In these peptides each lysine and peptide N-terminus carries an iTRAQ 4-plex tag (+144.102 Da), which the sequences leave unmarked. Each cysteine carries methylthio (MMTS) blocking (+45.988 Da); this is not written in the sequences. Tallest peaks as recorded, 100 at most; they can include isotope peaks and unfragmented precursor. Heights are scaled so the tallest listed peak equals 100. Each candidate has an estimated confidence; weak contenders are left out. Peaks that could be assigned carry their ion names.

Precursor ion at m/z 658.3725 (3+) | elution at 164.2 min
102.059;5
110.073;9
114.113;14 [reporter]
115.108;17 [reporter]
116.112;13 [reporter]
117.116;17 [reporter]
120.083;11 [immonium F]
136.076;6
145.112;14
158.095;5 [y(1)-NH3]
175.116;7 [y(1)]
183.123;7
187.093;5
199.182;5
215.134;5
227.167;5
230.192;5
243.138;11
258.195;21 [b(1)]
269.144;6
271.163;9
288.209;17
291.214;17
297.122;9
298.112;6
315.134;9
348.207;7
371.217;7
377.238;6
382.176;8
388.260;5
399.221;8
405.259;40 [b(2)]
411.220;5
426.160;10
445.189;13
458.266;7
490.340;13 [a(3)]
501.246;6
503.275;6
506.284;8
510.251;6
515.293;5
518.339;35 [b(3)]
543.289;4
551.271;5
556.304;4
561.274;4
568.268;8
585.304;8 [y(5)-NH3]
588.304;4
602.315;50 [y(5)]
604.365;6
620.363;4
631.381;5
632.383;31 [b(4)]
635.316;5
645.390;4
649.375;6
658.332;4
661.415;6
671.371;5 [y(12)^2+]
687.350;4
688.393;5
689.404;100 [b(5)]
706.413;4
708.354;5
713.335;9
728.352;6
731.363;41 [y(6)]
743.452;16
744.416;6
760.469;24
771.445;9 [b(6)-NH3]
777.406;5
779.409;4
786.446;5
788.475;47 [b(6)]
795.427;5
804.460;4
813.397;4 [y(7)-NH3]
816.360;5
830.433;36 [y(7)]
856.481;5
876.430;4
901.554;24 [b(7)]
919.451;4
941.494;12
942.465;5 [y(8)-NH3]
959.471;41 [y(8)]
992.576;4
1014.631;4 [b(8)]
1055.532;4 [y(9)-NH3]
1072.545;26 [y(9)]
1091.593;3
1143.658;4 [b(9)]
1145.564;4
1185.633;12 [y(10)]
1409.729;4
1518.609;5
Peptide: LFLNGVLIEVEGQELR (high)
PTMs: only the fixed ones; Elemental formula: C87[13C]3H149N22[15N]O26; Theoretical neutral mass: 1972.1115 Da; Cleavages seen: 12 of 15; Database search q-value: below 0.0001; Neutral mass: 1972.096 Da

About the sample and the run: Source organism: Acidithiobacillus ferrooxidans ATCC 53993. The study asks how the biomining acidophile Acidithiobacillus ferrooxidans ATCC 53993 copes with high cadmium concentrations. Cells grown without cadmium, cells adapted to 100 mM CdSO4 and cells given a 60 min shock in 75 mM CdSO4 were compared by iTRAQ 4-plex quantitative proteomics. The three labelled samples were pooled into one mix, which was injected three times as technical replicates. Recorded for this sample: strain: ATCC 53993; material: cells; itraq mix: control (114), adapted to 100 mM CdSO4 (115), 60 min shock in 75 mM CdSO4 (116). Digestion of the proteins employed trypsin. Mass spectrometer: TripleTOF 5600.